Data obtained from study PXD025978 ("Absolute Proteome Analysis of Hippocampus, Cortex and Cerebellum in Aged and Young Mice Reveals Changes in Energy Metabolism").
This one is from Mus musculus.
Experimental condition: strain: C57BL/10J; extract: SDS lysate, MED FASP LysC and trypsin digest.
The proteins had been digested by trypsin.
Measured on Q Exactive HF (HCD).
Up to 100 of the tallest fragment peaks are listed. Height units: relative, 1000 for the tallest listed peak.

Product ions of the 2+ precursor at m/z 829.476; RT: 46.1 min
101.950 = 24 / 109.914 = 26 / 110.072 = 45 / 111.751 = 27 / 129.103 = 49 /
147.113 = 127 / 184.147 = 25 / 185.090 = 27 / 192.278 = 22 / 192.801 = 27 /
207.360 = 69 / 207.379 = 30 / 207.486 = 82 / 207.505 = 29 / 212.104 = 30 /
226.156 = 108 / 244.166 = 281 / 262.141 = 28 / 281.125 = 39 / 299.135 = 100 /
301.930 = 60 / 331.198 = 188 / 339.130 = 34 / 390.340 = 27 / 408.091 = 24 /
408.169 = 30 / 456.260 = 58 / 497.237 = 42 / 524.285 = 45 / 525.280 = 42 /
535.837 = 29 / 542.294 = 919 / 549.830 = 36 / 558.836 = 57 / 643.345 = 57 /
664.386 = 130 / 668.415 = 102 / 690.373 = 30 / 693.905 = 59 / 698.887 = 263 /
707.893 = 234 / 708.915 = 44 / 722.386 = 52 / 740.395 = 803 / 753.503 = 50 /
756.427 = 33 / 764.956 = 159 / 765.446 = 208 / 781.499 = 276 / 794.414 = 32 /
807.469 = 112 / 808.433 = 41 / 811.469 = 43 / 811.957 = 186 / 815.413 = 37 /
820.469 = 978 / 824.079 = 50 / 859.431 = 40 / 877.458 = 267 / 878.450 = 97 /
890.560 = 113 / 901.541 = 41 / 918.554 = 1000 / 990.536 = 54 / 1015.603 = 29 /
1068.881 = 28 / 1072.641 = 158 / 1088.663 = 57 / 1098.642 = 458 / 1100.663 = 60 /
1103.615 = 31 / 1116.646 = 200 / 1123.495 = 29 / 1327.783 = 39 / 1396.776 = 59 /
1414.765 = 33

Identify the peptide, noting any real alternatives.
ELGRVILHPTPNSPK
Confidence: very strong

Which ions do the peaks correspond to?
110.07 = H immonium, 129.10 = y1-H2O, 147.11 = y1, 185.09 = int SP, 212.10 = int PN, 226.16 = y2-H2O, 244.17 = y2, 281.13 = int PNS-H2O, 299.14 = int PNS, 331.20 = y3, 456.26 = b4, 497.24 = int PTPNS, 524.29 = y5-H2O, 542.29 = y5, 549.83 = b10-H2O 2+, 558.84 = b10 2+, 643.35 = y6, 664.39 = b12 2+, 668.42 = b6, 698.89 = b13-H2O 2+, 707.89 = b13 2+, 722.39 = y7-H2O, 740.40 = y7, 753.50 = a7, 756.43 = b14 2+, 764.96 = y14 2+, 781.50 = b7, 820.47 = prec-H2O 2+, 859.43 = y8-H2O, 877.46 = y8, 890.56 = a8, 901.54 = b8-NH3, 918.55 = b8, 990.54 = y9, 1015.60 = b9, 1088.66 = a10, 1098.64 = b10-H2O, 1103.62 = y10, 1116.65 = b10, 1396.78 = b13-H2O, 1414.77 = b13